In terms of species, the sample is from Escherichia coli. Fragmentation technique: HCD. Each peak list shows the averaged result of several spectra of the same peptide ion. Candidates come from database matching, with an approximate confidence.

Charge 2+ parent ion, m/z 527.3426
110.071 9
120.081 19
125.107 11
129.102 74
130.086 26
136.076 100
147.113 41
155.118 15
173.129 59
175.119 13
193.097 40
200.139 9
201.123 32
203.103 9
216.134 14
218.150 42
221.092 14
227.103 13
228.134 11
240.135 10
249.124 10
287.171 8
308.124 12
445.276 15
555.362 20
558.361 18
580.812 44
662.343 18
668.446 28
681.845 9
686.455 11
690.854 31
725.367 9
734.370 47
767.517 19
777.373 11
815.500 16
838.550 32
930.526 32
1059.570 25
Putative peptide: SKAVIVIPAR - 0.90
Formula: C48H88N14O12 | Theoretical neutral mass: 1052.6706 Da | Matched intensity: 14% | Bond coverage: 5 of 9 | Residues the ladder does not order: S1-K2, V6-A9
Peaks accounted for: y1 175.119; b2 216.134; b3 287.171; y5 555.362; y6 668.446; y7 767.517; y8 838.550